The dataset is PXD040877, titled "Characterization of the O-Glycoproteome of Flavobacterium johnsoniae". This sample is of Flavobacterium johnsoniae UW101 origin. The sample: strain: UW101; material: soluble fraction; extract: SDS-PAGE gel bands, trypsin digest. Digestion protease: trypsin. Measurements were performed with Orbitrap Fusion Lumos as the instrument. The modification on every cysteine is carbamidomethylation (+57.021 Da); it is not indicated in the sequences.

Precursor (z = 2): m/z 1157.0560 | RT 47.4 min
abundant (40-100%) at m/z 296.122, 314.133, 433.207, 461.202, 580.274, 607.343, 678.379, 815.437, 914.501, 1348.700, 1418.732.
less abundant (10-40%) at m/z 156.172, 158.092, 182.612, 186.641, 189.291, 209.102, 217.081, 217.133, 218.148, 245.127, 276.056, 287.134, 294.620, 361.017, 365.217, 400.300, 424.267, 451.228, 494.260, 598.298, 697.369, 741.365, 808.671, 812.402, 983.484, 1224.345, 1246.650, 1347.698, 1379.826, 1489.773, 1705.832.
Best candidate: FPTDFSEAATNAFVHALEFAK (prob. 99%)
Modified residues: none
Formula: C108H153N25O32
Calculated monoisotopic mass: 2312.1113 Da
Error: -6.0 ppm
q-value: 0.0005
Protein: UspA domain protein (Fjoh_2708, A5FGE1)
Protein's organism: Flavobacterium johnsoniae
Measured neutral mass: 2312.097 Da
Order taken from the database: F1-P2, T3-D4, S6-E7, N11-F13, A20-K21
Fragment matches: internal HA = 209.102; internal TD = 217.081; a2 = 217.133; y2 = 218.148; b2 = 245.127; internal ATN = 287.134; internal PTD-H2O = 296.122; internal PTD = 314.133; y3 = 365.217; a4 = 433.207; internal HALE = 451.228; b4 = 461.202; y4 = 494.260; y5 = 607.343; y6 = 678.379; y7 = 815.437; y8 = 914.501; y11 = 1246.650; y12 = 1347.698; y12 M+1 = 1348.700; y13 = 1418.732; y14 = 1489.773; y16 = 1705.832